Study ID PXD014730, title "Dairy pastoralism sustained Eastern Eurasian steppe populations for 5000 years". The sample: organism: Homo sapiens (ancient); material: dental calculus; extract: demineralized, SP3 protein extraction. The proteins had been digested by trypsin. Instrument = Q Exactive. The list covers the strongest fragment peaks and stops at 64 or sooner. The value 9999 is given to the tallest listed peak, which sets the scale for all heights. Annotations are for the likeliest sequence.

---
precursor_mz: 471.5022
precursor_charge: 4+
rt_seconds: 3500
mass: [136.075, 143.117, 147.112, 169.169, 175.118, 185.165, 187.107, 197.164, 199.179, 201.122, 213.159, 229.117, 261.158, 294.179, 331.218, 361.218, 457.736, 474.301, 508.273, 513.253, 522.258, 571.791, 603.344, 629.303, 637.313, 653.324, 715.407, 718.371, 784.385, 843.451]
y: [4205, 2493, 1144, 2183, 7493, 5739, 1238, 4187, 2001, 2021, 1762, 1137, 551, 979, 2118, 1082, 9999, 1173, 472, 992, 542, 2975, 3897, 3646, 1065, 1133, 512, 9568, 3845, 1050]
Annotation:
m/z 175.118: y1
m/z 185.165: a2
m/z 201.122: LD-28 internal
m/z 213.159: b2
m/z 229.117: LD internal
m/z 331.218: y2
m/z 457.736: y7^2+
m/z 513.253: y8-18^2+
m/z 522.258: y8^2+
m/z 571.791: y9^2+
m/z 629.303: y10^2+
Proposed sequence: VIAATGLDVEPEELDRR
Certainty: 0.90
Mods: none; Molecular formula: C80H135N23O29; Error: +0.0 ppm; Explained intensity: 47%; Cleavages seen: 7 of 16; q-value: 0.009; Observed mass: 1881.980 Da